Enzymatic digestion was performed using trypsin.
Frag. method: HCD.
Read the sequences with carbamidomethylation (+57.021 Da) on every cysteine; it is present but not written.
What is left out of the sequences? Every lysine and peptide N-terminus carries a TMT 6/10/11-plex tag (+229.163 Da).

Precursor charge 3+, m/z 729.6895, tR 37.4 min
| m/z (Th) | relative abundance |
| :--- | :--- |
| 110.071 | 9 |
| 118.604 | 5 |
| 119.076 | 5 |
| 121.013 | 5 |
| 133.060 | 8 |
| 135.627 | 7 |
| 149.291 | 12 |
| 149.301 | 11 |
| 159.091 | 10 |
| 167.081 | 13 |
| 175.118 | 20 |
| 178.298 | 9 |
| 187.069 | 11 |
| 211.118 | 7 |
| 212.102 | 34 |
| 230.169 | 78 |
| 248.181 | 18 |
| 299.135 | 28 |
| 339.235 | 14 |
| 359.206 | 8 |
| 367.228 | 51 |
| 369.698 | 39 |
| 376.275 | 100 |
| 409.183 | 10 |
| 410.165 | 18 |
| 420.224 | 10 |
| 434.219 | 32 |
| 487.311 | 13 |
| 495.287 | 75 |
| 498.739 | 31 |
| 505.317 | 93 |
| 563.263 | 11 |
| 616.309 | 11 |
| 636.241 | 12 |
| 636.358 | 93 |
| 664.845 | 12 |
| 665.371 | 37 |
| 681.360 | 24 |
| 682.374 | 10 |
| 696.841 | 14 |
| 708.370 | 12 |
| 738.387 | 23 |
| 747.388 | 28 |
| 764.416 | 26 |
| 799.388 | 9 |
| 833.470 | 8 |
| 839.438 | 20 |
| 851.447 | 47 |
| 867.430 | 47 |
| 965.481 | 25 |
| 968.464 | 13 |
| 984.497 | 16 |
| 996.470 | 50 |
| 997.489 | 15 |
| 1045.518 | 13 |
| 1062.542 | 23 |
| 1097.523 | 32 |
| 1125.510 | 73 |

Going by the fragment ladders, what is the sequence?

Taking the precursor at m/z 729.6895 with its charge of 3+, we get a neutral mass of 2186.047 Da.

y ladder as read from the C-terminus, with water plus a proton (19.018) as the base:
y1 376.275: +357.257 = K(+229.16)
y2 505.317: +129.042 = E
y3 636.358: +131.041 = M
y4 764.416: +128.058 = Q
y5 851.447: +87.031 = S
y6 965.481: +114.034 = N
y7 1062.542: +97.061 = P
Spacing between the final y ion and MH+: 1124.51 = a gap (residues unknown)

The b series is read from the N-terminus and starts from a proton (1.007):
b1 367.228: +366.221 = H with the terminal +229.16
b2 495.287: +128.059 = Q
b3 681.360: +186.073 = W
b4 738.387: +57.027 = G
b5 867.430: +129.043 = E
b6 996.470: +129.040 = E
b7 1125.510: +129.040 = E

Matched to HQWGEEEPNSQMEK, 2186.047 Da calc.

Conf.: near certain
Peak assignments: 110.07 = Imm-H; 159.09 = Imm-W; 212.10 = internal-PN; 230.17 = intact tag; 299.14 = internal-PNS; 339.24 = a1; 367.23 = b1; 369.70 = b4²⁺; 376.28 = y1; 434.22 = b5²⁺; 487.31 = y2-H2O; 495.29 = b2; 498.74 = b6²⁺; 505.32 = y2; 563.26 = b7²⁺; 636.36 = y3; 681.36 = b3; 738.39 = b4; 747.39 = y4-NH3; 764.42 = y4; 839.44 = a5; 851.45 = y5; 867.43 = b5; 965.48 = y6; 996.47 = b6; 1045.52 = y7-NH3; 1062.54 = y7; 1097.52 = a7; 1125.51 = b7